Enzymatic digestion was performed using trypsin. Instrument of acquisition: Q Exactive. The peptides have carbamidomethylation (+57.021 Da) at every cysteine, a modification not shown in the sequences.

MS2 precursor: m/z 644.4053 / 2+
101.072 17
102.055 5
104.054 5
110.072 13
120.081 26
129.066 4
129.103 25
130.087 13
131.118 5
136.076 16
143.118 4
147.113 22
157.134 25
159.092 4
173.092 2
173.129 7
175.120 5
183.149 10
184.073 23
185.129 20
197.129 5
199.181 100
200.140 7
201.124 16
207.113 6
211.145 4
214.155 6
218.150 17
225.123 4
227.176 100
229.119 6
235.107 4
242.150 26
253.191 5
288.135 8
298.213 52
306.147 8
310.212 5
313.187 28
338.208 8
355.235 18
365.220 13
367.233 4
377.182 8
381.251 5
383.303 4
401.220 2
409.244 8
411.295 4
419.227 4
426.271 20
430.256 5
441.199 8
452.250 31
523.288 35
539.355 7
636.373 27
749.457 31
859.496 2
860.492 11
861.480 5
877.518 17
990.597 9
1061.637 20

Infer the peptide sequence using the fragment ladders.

Taking the precursor at m/z 644.4053 with its charge of 2+, we get a neutral mass of 1286.796 Da.

y series, C-terminal residue first, counted from water plus a proton (19.018):
y1 147.113: +128.095 = K
y2 218.150: +71.037 = A
y3 365.220: +147.070 = F
y4 452.250: +87.030 = S
y5 523.288: +71.038 = A
y6 636.373: +113.085 = L/I
y7 749.457: +113.084 = L/I
y8 877.518: +128.061 = Q
y9 990.597: +113.079 = L/I
y10 1061.637: +71.040 = A
From the end of the y ladder to the whole peptide (MH+): 226.17 = a gap consistent with L/I + L/I

Here is the b series, read from the N-terminus and starting from a proton (1.007):
b2 227.176: +226.169 = a gap consistent with L/I + L/I
b3 298.213: +71.037 = A
b4 411.295: +113.082 = L/I
b5 539.355: +128.060 = Q

Combined: [gap 226.169]ALQLLASFAK. These steps give only the mass of each gap. Read L as L or I.

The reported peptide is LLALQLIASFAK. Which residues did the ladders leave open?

LL weighs 226.168, for the gap of 226.169.
Its calculated mass is 1286.796 Da, and the precursor gives 1286.796.

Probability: 99%
Labelled peaks: {"b2": 227.176, "a2": 199.181, "b3": 298.213, "y5": 523.288, "y4": 452.250, "y7": 749.457, "internal ALQ": 313.187, "y6": 636.373, "internal LQ": 242.150, "imm. F": 120.081, "y1-18": 129.103, "internal LA-28": 157.134, "y1": 147.113, "y10": 1061.637, "internal LALQ": 426.271, "internal LA": 185.129, "internal LQL": 355.235, "y2": 218.150, "y8": 877.518, "imm. Q": 101.072, "y2-17": 201.124, "y1-17": 130.087, "y3": 365.220, "y8-17": 860.492, "y9": 990.597, "internal ASFA": 377.182, "internal ASF": 306.147, "internal ASF-18": 288.135, "b5": 539.355, "y2-18": 200.140, "internal LQ-28": 214.155, "internal SF-28": 207.113, "y8-18(2+)": 430.256, "a4": 383.303, "internal IASF": 419.227, "b4": 411.295, "internal SF": 235.107}